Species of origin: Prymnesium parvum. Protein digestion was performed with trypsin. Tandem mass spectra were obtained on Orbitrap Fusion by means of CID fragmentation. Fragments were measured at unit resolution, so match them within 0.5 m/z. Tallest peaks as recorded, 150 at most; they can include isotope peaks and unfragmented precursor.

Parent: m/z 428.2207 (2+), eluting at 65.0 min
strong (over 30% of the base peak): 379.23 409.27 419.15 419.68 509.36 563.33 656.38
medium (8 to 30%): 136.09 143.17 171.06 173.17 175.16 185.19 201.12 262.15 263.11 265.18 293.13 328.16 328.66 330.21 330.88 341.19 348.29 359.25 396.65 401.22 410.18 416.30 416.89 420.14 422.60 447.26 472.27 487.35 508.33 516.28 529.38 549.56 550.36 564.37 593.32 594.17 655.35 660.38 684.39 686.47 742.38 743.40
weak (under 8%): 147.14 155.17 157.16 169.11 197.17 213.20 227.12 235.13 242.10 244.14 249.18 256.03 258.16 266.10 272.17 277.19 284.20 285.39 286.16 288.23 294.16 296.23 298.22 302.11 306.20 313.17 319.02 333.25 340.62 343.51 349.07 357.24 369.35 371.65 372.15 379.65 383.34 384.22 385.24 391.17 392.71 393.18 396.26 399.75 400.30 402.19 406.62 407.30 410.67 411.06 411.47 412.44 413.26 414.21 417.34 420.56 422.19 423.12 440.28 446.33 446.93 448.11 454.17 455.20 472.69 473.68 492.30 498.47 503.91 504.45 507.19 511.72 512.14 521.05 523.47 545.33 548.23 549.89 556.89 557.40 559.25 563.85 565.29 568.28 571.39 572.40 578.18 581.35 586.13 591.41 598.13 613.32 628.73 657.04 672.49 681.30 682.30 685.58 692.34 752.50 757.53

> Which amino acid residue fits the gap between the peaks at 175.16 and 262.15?
The residue matching the gap of 86.99 is serine (S), residue mass 87.03.

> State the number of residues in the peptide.
Residues: 7.

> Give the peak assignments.
175.16 → y1
262.15 → y2
409.27 → y3
508.33 → y4
655.35 → y5
328.16 → y5++
742.38 → y6
201.12 → b2
348.29 → b3
447.26 → b4
330.21 → b3-H2O
173.17 → a2
419.68 → precursor-H2O++

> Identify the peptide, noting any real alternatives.
1. LSM[+15.9949]VFSR | 0.99

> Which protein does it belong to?
P-type Ca(2+) transporter (AB1Y20_021595, A0AB34JMQ3), residues 725 to 731.